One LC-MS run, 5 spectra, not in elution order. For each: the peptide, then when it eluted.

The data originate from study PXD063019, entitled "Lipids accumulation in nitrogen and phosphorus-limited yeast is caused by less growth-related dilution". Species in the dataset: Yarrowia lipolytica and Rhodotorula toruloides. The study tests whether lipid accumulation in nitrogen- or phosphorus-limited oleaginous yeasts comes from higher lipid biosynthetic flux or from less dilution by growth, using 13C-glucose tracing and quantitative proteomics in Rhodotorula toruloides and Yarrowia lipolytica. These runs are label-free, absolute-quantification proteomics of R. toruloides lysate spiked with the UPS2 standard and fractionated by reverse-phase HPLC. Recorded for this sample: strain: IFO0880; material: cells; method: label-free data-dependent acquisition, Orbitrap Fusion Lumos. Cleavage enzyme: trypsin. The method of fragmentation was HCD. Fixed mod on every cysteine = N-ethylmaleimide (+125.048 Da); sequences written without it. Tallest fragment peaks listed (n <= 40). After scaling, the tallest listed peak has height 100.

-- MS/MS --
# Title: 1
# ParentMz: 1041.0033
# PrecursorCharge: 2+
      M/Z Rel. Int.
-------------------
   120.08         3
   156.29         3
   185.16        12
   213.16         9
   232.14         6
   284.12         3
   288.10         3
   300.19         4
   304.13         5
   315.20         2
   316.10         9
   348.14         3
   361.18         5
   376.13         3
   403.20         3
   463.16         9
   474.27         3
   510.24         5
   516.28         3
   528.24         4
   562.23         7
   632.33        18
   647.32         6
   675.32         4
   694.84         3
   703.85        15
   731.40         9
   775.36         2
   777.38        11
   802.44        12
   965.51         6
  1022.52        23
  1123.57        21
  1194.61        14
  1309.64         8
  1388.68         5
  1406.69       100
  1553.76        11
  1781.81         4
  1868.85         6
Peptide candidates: {"VISCFPDATGYAVGTIEGR": 0.99}
Ions assigned:
- y14, 1406.69
- y10, 1022.52
- y11, 1123.57
- y6, 632.33
- y14 2+, 703.85
- y12, 1194.61
- y8, 802.44
- a2, 185.16
- y15, 1553.76
- y15 2+, 777.38
- int SC, 316.10
- b2, 213.16
- y7, 731.40
- int SCF, 463.16
- y13, 1309.64
- y17, 1868.85
- y2, 232.14
- y9, 965.51
- a5, 647.32
- y14-H2O, 1388.68
- y3, 361.18
- b4-H2O, 510.24
- b3, 300.19
- b5, 675.32
- y16, 1781.81
- b4, 528.24
- int SC-CO, 288.10
- y14-H2O 2+, 694.84
- int CF-CO, 348.14
- int PDA, 284.12
- y4, 474.27
- immonium F, 120.08
- int CF, 376.13
Recorded at 81.1 min

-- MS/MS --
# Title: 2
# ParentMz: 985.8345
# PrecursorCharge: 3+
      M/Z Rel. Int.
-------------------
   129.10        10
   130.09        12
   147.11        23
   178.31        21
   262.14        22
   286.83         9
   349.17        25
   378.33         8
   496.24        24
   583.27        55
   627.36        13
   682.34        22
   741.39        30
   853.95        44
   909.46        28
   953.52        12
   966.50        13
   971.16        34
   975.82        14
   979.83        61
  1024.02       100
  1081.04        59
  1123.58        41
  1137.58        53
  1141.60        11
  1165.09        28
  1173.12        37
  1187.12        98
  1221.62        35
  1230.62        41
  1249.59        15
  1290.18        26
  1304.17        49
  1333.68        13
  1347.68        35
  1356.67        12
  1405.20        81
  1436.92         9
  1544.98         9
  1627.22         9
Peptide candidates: {"SRAAQLPTGASTPSRPQPQDNIVSFSDK": 0.99}
Ions assigned:
- b20 2+, 1024.02
- b23 2+, 1187.12
- b27 2+, 1405.20
- p-H2O 3+, 979.83
- b21 2+, 1081.04
- y5, 583.27
- b22 2+, 1137.58
- b25 2+, 1304.17
- b17 2+, 853.95
- b24 2+, 1230.62
- b12-H2O, 1123.58
- b26 2+, 1347.68
- y23 2+, 1221.62
- b15 2+, 741.39
- y8, 909.46
- y22 2+, 1165.09
- y3, 349.17
- y4, 496.24
- y1, 147.11
- y6, 682.34
- y2, 262.14
- y11, 1249.59
- b19 2+, 966.50
- b6, 627.36
- b10, 953.52
- y1-NH3, 130.09
- y26 2+, 1356.67
- b12, 1141.60
- y1-H2O, 129.10
Recorded at 48.0 min

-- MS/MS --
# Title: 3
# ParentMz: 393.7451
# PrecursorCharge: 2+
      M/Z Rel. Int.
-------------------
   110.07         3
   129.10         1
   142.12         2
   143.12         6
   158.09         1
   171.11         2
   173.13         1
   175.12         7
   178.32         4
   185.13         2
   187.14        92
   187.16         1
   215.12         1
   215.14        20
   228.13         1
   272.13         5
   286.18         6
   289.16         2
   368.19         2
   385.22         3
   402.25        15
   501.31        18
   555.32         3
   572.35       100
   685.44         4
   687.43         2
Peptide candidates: {"TLAVLNR": 0.99}
Ions assigned:
- y5, 572.35
- a2, 187.14
- b2, 215.14
- y4, 501.31
- y3, 402.25
- y1, 175.12
- b3, 286.18
- int AV-CO, 143.12
- y2-NH3, 272.13
- y6, 685.44
- y3-NH3, 385.22
- y5-NH3, 555.32
- int AV, 171.11
- y2, 289.16
- int LA, 185.13
- int LN, 228.13
- y1-NH3, 158.09
Recorded at 38.8 min

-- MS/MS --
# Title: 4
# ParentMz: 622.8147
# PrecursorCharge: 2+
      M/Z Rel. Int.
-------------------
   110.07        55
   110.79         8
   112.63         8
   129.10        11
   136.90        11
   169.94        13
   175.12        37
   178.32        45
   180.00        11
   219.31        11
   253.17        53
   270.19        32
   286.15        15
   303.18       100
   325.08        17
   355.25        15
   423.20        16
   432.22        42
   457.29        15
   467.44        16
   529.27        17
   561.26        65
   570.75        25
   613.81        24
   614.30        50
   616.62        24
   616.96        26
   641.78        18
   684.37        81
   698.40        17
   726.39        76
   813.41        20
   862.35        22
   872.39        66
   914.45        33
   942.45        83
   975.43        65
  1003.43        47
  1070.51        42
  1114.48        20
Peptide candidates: {"IRLGEDEEQR": 0.99}
Ions assigned:
- y2, 303.18
- b8, 942.45
- b6, 684.37
- y4, 561.26
- y8, 975.43
- b2-NH3, 253.17
- p-NH3 2+, 614.30
- b9, 1070.51
- y1, 175.12
- a8, 914.45
- b2, 270.19
- p-H2O 2+, 613.81
- y7, 862.35
- b7, 813.41
- y2-NH3, 286.15
Recorded at 24.1 min

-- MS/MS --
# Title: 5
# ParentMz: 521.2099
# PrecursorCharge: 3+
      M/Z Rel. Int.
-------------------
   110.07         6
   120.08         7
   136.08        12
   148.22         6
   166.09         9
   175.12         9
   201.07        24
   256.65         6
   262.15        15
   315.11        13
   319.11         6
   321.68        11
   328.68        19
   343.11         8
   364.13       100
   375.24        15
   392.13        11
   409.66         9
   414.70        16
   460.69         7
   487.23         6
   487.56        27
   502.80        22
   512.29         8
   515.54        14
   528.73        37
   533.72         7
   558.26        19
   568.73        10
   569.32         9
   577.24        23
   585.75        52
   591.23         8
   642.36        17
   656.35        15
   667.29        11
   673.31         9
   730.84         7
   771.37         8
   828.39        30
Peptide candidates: {"CYNCGDSGHISR": 0.99}
Ions assigned:
- a2, 364.13
- y10 2+, 585.75
- y9 2+, 528.73
- y8, 828.39
- a1, 201.07
- y10-NH3 2+, 577.24
- y6 2+, 328.68
- y8 2+, 414.70
- y2, 262.15
- y6, 656.35
- y3, 375.24
- p-NH3 3+, 515.54
- int NC-CO, 315.11
- immonium Y, 136.08
- b2, 392.13
- y11 2+, 667.29
- y5, 569.32
- y1, 175.12
- y7, 771.37
- int NC, 343.11
- y4, 512.29
- immonium H, 110.07
- y4 2+, 256.65
Recorded at 35.2 min